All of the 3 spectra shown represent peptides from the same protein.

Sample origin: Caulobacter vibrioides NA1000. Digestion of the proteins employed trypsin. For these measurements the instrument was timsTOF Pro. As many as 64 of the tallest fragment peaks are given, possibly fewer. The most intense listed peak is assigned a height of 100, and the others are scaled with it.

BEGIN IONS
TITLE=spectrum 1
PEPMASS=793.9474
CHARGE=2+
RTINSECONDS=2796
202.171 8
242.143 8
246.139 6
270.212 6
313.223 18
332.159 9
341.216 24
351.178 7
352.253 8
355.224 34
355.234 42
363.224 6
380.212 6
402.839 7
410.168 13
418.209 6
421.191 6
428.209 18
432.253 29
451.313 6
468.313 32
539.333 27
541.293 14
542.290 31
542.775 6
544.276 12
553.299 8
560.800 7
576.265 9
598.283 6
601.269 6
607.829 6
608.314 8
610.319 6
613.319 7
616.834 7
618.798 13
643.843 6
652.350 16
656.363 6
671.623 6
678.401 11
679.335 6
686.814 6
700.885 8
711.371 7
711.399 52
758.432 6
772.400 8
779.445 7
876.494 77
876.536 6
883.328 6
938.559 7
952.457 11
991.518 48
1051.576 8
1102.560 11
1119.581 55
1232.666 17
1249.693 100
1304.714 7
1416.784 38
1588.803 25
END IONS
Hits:
1) AVLALQDPTFVASVR [high]
Annotation: y4 at 432.253, y6 at 678.401, y7 at 779.445, y8 at 876.494, y9 at 991.518, y10 at 1119.581, y11 at 1232.666, y11(2+) at 616.834, y12(2+) at 652.350, y13 at 1416.784, y14(2+) at 758.432, b4 at 355.234, b5 at 468.313, b7 at 711.399, y10-NH3 at 1102.560, y11-H2O(2+) at 607.829, y11-NH3(2+) at 608.314, y12-NH3(2+) at 643.843

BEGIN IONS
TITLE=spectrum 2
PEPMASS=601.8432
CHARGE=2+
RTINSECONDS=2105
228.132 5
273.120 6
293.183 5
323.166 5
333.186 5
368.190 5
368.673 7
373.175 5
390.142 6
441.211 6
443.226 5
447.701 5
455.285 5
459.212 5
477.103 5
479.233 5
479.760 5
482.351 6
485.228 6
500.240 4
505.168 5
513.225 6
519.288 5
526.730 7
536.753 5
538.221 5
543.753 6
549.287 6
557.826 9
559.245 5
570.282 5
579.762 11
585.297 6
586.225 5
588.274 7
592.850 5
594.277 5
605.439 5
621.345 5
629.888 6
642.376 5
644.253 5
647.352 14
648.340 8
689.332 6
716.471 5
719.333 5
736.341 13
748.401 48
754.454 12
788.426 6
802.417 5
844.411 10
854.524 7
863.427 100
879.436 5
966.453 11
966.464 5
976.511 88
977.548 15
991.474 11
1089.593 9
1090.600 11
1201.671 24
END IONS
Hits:
1) ILIDTGAC[+57.0215]VIK [high]
Annotation: y6 at 647.352, y7 at 748.401, y8 at 863.427, y9 at 976.511, y10 at 1089.593, b4 at 455.285, internal TGAC[+57.0215] at 390.142, y10 M+1 at 1090.600

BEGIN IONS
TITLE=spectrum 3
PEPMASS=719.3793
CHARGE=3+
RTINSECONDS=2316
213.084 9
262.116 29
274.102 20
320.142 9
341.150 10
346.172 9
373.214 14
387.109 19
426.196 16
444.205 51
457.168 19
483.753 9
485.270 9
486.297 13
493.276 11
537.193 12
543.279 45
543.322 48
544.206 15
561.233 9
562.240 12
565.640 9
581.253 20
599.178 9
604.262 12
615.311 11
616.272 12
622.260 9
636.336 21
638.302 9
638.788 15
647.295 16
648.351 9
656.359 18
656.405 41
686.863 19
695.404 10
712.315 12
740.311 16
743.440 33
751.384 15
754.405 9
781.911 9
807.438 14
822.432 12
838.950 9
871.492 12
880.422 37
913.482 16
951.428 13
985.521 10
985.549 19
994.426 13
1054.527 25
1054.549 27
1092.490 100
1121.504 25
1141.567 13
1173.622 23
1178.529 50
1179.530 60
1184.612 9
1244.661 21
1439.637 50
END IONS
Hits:
1) SADVAVLQQASTGGQSLGLTPR [high]
Annotation: y3 at 373.214, y4 at 486.297, y5 at 543.322, y6 at 656.405, y7 at 743.440, y8 at 871.492, y10 at 985.549, y10(2+) at 493.276, y12 at 1173.622, y13 at 1244.661, y14(2+) at 686.863, y16(2+) at 807.438, b3 at 274.102, b5 at 444.205, b6 at 543.279, b7 at 656.359, b5-H2O at 426.196

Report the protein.
Uncharacterized protein (CCNA_00519, A0A0H3C615).

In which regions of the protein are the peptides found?
AVLALQDPTFVASVR (103-117), SADVAVLQQASTGGQSLGLTPR (210-231), ILIDTGACVIK (305-315).

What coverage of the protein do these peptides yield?
13%, that is 48 of 358 residues.